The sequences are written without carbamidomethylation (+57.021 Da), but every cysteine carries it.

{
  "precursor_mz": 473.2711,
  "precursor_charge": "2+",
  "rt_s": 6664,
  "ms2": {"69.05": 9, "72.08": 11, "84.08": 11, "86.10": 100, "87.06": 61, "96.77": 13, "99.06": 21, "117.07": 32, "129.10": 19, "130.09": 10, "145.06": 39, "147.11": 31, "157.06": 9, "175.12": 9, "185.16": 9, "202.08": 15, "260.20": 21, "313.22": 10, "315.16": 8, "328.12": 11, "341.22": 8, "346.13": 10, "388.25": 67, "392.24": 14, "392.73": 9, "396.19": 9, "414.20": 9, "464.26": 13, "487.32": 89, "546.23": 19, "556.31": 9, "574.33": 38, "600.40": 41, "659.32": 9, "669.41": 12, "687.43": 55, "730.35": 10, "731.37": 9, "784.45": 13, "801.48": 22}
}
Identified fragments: {"y1": 147.11, "y2": 260.20, "y4": 388.25, "y5": 487.32, "y6": 600.40, "y7": 687.43, "y8": 801.48, "b2": 145.06, "b4": 346.13, "y1-H2O": 129.10, "y1-NH3": 130.09, "y3-H2O": 313.22, "y8-NH3": 784.45, "y8-H2O++": 392.24, "y8-NH3++": 392.73, "b4-H2O": 328.12, "a2": 117.07, "parent-H2O++": 464.26, "int(SN)": 202.08, "int(NSL)": 315.16, "int(LVGA)": 341.22, "immonium V": 72.08, "immonium K-NH3": 84.08, "immonium L/I": 86.10, "immonium N": 87.06}
Sequence: GSNSLVGALK
P(correct): 0.99
Also possible: n/a
PTMs: none
Elemental formula: C40H72N12O14
Theoretical neutral mass: 944.5291 Da
Precursor mass error: -1.5 ppm
Cleavages seen: 7 of 9
Precursor neutral mass: 944.528 Da
Order not fixed by the main ion series: G1-S2, G7-A8
Likely interfering peptide: KEQCLALGTQLR (3+, m/z 472.92): y1 175.12, b4 546.23, y5 574.33, b5 659.32, b6 730.35

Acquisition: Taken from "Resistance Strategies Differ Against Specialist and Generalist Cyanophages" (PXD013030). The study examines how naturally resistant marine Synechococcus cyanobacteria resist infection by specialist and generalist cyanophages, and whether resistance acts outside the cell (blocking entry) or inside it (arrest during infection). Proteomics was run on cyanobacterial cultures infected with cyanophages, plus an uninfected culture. Sample details: organism: Synechococcus; treatment: cyanophage infection. The digest was prepared with trypsin. Instrument used: Q Exactive. Fragmentation used: HCD.